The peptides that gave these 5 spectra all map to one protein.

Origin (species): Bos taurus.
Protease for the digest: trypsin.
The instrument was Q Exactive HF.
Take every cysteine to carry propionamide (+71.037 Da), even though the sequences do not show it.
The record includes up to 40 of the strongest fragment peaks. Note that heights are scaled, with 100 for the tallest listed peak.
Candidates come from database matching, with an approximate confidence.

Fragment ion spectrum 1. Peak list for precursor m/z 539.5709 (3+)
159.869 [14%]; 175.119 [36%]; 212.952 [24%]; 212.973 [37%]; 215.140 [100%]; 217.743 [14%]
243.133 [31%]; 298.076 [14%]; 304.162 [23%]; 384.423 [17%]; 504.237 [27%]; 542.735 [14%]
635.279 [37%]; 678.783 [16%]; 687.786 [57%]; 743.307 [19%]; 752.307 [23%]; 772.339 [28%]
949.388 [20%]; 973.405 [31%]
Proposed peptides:
* LEGSEQNSHMAEER (confidence 99%)
Fragment matches:
175.119  y1+
215.140  a2+
243.133  b2+
304.162  y2+
504.237  y4+
635.279  y5+
678.783  y12-H2O++
687.786  y12++
743.307  y13-H2O++
752.307  y13++
772.339  y6+
973.405  y8+

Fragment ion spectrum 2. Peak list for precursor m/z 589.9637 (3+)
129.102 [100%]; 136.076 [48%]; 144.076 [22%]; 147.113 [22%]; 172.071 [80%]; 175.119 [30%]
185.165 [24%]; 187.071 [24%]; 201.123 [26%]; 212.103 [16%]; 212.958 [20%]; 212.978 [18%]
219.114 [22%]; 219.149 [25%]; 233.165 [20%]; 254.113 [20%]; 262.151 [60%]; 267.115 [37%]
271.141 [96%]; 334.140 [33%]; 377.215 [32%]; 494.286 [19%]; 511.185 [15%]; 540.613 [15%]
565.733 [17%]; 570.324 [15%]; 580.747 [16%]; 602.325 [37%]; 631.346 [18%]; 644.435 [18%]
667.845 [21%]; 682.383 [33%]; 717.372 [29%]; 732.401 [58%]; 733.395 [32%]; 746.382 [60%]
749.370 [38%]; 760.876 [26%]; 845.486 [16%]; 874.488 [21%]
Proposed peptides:
* NGVYMTDIKPQGVAM[+15.9949]K (confidence 99%)
Fragment matches:
129.102  y1-H2O+
136.076  immonium Y
144.076  a2+
147.113  y1+
172.071  b2+
254.113  b3-NH3+
271.141  b3+
494.286  y9++
511.185  YMTD internal
570.324  y11-CH4SO++
602.325  y11++
667.845  y12++
682.383  y7-CH4SO+
717.372  y13-CH4SO++
746.382  y7+
749.370  y13++
874.488  y8+

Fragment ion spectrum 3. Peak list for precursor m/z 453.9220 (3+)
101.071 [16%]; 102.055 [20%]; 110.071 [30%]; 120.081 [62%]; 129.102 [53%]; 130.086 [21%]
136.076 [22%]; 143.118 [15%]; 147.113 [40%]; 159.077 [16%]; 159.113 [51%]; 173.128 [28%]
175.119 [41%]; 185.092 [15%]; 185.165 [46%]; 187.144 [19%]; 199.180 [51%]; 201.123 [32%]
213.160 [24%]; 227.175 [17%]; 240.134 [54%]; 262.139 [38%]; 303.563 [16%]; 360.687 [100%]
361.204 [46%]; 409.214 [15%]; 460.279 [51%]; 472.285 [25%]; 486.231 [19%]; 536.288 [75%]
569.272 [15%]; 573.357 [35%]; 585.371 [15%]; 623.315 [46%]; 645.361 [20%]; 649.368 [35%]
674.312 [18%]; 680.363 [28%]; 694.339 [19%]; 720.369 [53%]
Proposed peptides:
* KGGDQTSLLVVDK (confidence 99%)
Fragment matches:
101.071  immonium Q
129.102  y1-H2O+
130.086  y1-NH3+
147.113  y1+
262.139  y2+
361.204  y3+
460.279  y4+
486.231  b5+
569.272  b6-H2O+
573.357  y5+
674.312  b7+

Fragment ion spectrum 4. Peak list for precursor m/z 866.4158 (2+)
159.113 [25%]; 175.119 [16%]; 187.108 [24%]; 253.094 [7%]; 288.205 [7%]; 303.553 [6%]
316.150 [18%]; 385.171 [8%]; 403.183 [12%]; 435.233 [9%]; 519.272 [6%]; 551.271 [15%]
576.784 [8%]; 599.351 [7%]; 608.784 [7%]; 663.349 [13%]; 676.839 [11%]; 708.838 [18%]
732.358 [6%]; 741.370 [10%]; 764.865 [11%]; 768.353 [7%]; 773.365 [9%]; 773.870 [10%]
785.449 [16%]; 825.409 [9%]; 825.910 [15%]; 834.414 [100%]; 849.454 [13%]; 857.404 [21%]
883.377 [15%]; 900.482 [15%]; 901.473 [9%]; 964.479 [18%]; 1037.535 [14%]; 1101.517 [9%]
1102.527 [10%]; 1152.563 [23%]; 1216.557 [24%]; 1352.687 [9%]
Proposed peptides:
* SVESLDHDSVVEM[+15.9949]IR (confidence 99%)
Fragment matches:
159.113  a2+
175.119  y1+
187.108  b2+
253.094  DH internal
288.205  y2+
316.150  b3+
385.171  b4-H2O+
403.183  b4+
435.233  y3+
519.272  y9-CH4SO++
551.271  y9++
576.784  y10-CH4SO++
599.351  y5-CH4SO+
608.784  y10++
663.349  y5+
676.839  y12-CH4SO++
708.838  y12++
741.370  y13-CH4SO++
768.353  b7+
773.365  y13++
773.870  y13++ isotope
785.449  y7-CH4SO+
834.414  precursor-CH4SO++
849.454  y7+
857.404  precursor-H2O++
883.377  b8+
900.482  y8-CH4SO+
964.479  y8+
1037.535  y9-CH4SO+
1152.563  y10-CH4SO+
1216.557  y10+
1352.687  y12-CH4SO+

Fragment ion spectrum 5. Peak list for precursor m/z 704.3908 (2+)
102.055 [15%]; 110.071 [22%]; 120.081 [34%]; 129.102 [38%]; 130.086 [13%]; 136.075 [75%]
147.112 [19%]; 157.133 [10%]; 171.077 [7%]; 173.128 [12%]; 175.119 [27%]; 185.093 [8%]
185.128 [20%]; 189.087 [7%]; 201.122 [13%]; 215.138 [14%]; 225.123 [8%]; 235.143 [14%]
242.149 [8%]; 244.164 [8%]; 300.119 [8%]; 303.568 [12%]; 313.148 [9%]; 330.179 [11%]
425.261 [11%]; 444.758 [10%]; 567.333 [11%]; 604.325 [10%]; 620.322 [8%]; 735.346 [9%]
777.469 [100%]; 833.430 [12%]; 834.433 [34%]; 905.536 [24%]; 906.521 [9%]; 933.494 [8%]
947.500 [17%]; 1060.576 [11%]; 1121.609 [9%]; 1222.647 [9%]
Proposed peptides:
* VTFLLVDKETDK (confidence 99%)
Fragment matches:
102.055  immonium E
120.081  immonium F
129.102  y1-H2O+
130.086  y1-NH3+
147.112  y1+
173.128  a2+
201.122  b2+
330.179  b3-H2O+
604.325  y10++
620.322  y5+
735.346  y6+
947.500  y8+
1060.576  y9+

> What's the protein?
Na(+)/H(+) exchange regulatory cofactor NHE-RF3 (PDZK1, Q3T0X8).

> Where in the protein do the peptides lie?
NGVYMTDIKPQGVAMK (155-170), VTFLLVDKETDK (206-217), SVESLDHDSVVEMIR (294-308), KGGDQTSLLVVDK (309-321), LEGSEQNSHMAEER (488-501).

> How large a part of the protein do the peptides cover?
Sequence coverage: 70/520 residues, 13%.